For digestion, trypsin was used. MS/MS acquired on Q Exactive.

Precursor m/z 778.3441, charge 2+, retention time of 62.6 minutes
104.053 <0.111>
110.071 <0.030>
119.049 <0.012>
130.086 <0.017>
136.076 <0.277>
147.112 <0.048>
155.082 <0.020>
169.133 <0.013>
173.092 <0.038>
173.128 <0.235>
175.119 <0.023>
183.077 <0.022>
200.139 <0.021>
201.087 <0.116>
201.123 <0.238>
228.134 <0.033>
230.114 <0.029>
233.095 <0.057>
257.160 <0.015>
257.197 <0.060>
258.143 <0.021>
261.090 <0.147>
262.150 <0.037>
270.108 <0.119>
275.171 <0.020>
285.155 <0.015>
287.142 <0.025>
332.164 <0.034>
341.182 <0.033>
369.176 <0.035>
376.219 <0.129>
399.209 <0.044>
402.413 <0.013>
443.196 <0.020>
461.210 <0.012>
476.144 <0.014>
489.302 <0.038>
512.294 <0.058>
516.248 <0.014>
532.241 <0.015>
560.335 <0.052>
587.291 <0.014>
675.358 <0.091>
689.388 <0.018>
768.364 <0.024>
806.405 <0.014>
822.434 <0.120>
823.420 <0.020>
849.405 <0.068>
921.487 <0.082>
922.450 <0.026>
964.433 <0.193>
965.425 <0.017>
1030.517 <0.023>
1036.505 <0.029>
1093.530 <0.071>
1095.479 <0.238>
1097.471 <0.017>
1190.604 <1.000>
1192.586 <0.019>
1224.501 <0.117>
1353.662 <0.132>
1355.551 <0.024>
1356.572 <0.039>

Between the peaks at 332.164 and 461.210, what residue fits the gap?
A difference of 129.046 is observed; it matches glutamate (E), residue mass 129.043.

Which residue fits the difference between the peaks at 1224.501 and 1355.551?
The residue mass of methionine (M) is 131.040, which matches the gap of 131.050.

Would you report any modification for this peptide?
Yes, modified as follows: carbamidomethylation on C7.

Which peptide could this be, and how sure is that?
SLMEMDC[+57.0215]EALTQK - 0.99

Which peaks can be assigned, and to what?
104.053 [imm M], 130.086 [y1-NH3], 147.112 [y1], 173.128 [a2], 201.123 [b2], 257.160 [y2-H2O], 258.143 [y2-NH3], 275.171 [y2], 332.164 [b3], 376.219 [y3], 443.196 [b4-H2O], 461.210 [b4], 476.144 [int DC[+57.0215]EA], 489.302 [y4], 560.335 [y5], 689.388 [y6], 849.405 [y7], 964.433 [y8], 1095.479 [y9], 1224.501 [y10], 1355.551 [y11]